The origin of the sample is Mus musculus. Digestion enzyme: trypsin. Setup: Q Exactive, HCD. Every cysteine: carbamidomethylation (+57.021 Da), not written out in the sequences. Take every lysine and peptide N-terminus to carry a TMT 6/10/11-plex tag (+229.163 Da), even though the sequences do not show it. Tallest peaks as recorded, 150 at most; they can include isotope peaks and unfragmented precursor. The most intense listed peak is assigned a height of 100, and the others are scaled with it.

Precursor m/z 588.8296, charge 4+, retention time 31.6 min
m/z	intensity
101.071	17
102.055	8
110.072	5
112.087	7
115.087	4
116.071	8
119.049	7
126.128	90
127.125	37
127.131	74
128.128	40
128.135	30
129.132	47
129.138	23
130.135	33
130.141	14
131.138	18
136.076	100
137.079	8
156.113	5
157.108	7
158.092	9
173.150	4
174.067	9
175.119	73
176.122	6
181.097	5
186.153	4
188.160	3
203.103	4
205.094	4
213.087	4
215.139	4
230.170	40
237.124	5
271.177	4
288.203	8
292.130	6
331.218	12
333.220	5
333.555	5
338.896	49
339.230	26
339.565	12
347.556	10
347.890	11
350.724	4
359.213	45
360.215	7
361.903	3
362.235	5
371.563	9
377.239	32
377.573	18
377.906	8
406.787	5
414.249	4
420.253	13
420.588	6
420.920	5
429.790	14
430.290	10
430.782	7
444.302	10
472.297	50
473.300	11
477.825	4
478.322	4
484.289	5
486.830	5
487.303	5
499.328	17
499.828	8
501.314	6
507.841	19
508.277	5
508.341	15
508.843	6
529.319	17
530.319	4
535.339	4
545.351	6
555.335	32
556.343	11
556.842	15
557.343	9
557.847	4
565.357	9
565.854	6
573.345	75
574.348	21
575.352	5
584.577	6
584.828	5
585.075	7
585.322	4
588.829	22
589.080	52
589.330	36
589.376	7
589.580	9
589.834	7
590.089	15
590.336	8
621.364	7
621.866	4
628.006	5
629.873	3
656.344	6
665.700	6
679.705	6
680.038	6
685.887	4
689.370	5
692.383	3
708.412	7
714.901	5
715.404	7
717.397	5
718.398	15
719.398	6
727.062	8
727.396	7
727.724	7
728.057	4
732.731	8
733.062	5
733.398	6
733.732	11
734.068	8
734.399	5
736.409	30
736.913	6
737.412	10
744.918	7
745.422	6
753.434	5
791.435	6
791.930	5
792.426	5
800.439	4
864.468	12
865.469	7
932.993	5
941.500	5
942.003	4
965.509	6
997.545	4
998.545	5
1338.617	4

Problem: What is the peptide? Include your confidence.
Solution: ELTYQTEEDRKNVLR (prob. 99%)

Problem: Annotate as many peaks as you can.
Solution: 101.071 Imm-Q, 102.055 Imm-E, 112.087 Imm-R-NH3, 126.128 reporter ion, 127.125 reporter ion, 127.131 reporter ion, 128.128 reporter ion, 128.135 reporter ion, 129.132 reporter ion, 129.138 reporter ion, 130.135 reporter ion, 130.141 reporter ion, 131.138 reporter ion, 136.076 Imm-Y, 137.079 Imm-Y iso1, 157.108 y1-H2O, 158.092 y1-NH3, 175.119 y1, 176.122 y1 iso1, 215.139 int LT, 230.170 cleaved tag, 271.177 y2-NH3, 288.203 y2, 292.130 int YQ, 331.218 a1, 338.896 y6^3+, 339.230 y6^3+ iso1, 339.565 y6^3+ iso2, 359.213 b1, 360.215 b1 iso1, 377.239 y7^3+, 377.573 y7^3+ iso1, 377.906 y7^3+ iso2, 420.253 y8^3+, 420.588 y8^3+ iso1, 420.920 y8^3+ iso2, 429.790 y5^2+, 430.290 y5^2+ iso1, 444.302 a2, 472.297 b2, 473.300 b2 iso1, 484.289 y4-NH3, 499.328 y6-NH3^2+, 499.828 y6-NH3^2+ iso1, 501.314 y4, 507.841 y6^2+, 508.341 y6^2+ iso1, 508.843 y6^2+ iso2, 545.351 a3, 555.335 b3-H2O, 556.343 b3-H2O iso1, 556.842 y7-NH3^2+, 557.343 y7-NH3^2+ iso1, 557.847 y7-NH3^2+ iso2, 565.357 y7^2+, 565.854 y7^2+ iso1, 573.345 b3, 574.348 b3 iso1, 575.352 b3 iso2, 584.577 p-NH3^4+, 584.828 p-NH3^4+ iso1, 585.075 p-NH3^4+ iso2, 585.322 p-NH3^4+ iso3, 588.829 p^4+, 589.080 p^4+ iso1, 589.330 p^4+ iso2, 589.580 p^4+ iso3, 621.364 y8-NH3^2+, 621.866 y8-NH3^2+ iso1, 629.873 y8^2+, 685.887 y9-NH3^2+, 708.412 a4, 718.398 b4-H2O, 719.398 b4-H2O iso1, 736.409 b4, 737.412 b4 iso1, 744.918 y10^2+, 745.422 y10^2+ iso1, 800.439 y11-NH3^2+, 864.468 b5, 865.469 b5 iso1, 965.509 b6, 997.545 y14^2+, 1338.617 b9

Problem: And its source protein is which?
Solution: Myosin-4 (Myh4, Q5SX39), residues 1853 to 1867; it is shared, with other genes numbering 3.

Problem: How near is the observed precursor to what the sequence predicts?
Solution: The calculated value is m/z 588.8285, and the resulting error is +1.8 ppm.